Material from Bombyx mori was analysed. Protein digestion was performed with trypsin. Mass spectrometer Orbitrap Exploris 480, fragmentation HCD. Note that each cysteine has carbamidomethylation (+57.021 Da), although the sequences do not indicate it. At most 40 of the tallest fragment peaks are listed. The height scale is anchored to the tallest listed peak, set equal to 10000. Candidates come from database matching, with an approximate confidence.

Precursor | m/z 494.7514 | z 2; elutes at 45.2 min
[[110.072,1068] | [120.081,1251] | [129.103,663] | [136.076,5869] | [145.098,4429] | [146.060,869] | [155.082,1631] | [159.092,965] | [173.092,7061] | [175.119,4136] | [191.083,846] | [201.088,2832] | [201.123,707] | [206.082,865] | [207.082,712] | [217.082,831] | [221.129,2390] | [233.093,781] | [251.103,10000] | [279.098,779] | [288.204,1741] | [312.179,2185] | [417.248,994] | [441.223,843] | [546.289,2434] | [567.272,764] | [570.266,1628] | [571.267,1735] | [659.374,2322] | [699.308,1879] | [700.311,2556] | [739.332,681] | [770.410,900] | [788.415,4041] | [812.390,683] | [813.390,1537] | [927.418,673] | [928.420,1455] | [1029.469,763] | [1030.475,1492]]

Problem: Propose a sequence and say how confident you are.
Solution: AEEIEEIR, probability 0.99

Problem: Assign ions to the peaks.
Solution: 173.092 [a2], 175.119 [y1], 201.088 [b2], 288.204 [y2], 417.248 [y3], 546.289 [y4], 659.374 [y5], 770.410 [y6-H2O], 788.415 [y6]
Probable co-eluting peptide: DYTATDLEEEHR (3+), giving 279.098 [b2], 312.179 [y2], 441.223 [y3], 570.266 [y4], 699.308 [y5], 812.390 [y6], 927.418 [y7]